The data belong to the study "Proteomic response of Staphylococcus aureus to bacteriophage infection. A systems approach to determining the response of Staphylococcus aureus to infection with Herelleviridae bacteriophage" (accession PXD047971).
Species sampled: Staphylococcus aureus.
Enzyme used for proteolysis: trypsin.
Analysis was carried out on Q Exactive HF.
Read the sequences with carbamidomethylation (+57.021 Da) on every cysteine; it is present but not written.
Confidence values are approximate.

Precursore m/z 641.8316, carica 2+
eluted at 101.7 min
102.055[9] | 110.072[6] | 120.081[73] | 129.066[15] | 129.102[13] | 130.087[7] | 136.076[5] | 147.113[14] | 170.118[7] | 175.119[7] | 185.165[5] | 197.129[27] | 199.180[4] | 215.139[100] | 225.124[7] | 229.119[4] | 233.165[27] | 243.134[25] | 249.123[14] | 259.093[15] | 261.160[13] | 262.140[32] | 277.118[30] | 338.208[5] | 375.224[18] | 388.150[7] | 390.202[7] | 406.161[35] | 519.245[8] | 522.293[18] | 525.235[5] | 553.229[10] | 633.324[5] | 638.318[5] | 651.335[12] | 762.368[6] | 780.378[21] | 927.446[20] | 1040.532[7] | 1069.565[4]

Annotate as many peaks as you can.
a1	102.06
imm(F)	120.08
y1-H2O	129.10
y1-NH3	130.09
y1	147.11
a2	215.14
b2-H2O	225.12
ID internal	229.12
LF-CO internal	233.17
b2	243.13
FE-CO internal	249.12
EE internal	259.09
LF internal	261.16
y2	262.14
FE internal	277.12
b3-H2O	338.21
y3	375.22
FEE-H2O internal	388.15
LFE internal	390.20
FEE internal	406.16
LFEE internal	519.25
y4	522.29
FEEF internal	553.23
precursor-NH3++	633.32
y5	651.34
y6-H2O	762.37
y6	780.38
y7	927.45
y8	1040.53

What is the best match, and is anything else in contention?
EILFEEFIDK
Confidence: very high, 99%

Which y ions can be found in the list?
y1, y2, y3, y4, y5, y6, y7 and y8.

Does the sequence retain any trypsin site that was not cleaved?
No missed cleavages.

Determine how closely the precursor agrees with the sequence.
The deviation from the calculated m/z of 641.8319 is -0.5 ppm.